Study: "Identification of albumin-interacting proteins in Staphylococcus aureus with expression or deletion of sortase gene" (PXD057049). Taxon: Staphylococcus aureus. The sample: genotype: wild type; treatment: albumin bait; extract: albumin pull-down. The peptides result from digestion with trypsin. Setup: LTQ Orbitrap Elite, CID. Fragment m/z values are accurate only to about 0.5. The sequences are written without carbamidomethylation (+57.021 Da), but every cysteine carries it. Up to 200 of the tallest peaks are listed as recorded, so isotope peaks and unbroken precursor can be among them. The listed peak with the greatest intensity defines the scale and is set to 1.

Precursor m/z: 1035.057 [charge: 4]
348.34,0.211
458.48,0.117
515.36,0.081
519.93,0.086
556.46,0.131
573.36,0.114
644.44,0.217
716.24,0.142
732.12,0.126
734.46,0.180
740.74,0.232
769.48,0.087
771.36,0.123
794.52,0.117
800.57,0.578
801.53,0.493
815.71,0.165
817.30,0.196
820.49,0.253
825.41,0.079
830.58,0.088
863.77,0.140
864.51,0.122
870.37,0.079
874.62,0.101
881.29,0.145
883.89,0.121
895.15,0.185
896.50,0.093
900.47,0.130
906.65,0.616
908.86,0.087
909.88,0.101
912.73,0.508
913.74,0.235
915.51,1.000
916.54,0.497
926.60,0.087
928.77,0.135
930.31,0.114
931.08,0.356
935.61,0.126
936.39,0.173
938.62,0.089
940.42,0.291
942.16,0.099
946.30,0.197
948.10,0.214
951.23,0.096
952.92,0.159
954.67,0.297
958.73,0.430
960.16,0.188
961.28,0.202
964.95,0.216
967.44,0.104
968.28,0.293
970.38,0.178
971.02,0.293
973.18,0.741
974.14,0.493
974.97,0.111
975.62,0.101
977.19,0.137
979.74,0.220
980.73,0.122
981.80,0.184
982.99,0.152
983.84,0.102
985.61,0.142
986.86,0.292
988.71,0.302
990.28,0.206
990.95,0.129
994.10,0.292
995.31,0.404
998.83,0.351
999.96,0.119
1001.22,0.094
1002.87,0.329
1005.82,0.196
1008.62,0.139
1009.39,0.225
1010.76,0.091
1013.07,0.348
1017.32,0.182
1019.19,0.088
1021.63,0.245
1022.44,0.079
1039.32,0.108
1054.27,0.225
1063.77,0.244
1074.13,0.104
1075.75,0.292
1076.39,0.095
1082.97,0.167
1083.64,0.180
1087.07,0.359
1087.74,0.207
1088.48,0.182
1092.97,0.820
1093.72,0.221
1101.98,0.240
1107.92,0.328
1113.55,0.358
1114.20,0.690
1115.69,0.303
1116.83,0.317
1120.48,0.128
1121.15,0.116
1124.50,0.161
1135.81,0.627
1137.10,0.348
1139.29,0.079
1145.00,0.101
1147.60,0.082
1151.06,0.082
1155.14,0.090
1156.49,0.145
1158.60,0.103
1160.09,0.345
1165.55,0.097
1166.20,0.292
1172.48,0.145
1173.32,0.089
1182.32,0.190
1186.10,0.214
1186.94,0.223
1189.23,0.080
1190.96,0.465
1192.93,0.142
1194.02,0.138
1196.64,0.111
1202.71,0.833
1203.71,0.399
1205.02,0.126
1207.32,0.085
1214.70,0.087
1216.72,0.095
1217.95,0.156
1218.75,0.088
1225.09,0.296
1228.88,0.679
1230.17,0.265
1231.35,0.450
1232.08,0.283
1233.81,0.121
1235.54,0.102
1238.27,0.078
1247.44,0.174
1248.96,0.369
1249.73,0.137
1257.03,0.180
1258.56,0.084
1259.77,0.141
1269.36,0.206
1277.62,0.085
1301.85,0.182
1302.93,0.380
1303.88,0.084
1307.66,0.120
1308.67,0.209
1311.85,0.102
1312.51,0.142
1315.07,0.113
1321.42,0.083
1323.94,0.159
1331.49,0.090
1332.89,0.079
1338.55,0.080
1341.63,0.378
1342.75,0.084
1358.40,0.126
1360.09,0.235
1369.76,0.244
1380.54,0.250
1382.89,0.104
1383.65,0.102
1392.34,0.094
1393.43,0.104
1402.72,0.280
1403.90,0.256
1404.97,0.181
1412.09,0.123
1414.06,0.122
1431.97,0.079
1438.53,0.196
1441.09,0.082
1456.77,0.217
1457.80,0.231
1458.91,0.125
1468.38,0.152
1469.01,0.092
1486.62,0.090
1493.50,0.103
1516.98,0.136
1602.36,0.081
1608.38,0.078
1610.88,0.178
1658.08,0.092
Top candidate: AYLVDTAKPTPTPTPKPSTPTTNNKLTVSSLN(deam)GVAQINAK
Probability correct: 90%
Modified residues: deamidation on N32 | Chemical formula: C182H302N48O61 | Explained intensity: 25% | Bond coverage: 17 of 39 | Residues the ladder does not order: A1-L3, D5-A7, P9-T14, P15-K16, P17-S18, T19-N23, N24-K25, S30-L31, G33-V34, Q36-K40
Annotation: 573.36 -> y5 | 644.44 -> y6 +A | 800.57 -> y8 +GV | 915.51 -> y9 +N(deam) | 1115.69 -> y11 +SL | 1202.71 -> y12 +S | 1301.85 -> y13 +V | 1402.72 -> y14 +T | 1137.10 -> y22²⁺ | 1228.88 -> y24²⁺ +PS | 1341.63 -> y26²⁺ +PK | 1092.97 -> y32³⁺ | 1231.35 -> y36³⁺ | 348.34 -> b3 +AYL | 734.46 -> b7 | 1456.77 -> b14 | 1190.96 -> b23²⁺ | 1311.85 -> b25²⁺ +NK | 912.73 -> b26³⁺ +L | 1468.38 -> b28²⁺ +TV | 1113.55 -> b32³⁺ | 1302.93 -> b25-H2O²⁺ | 916.54 -> y9+i | 1203.71 -> y12+i | 1403.90 -> y14+i | 1457.80 -> b14+i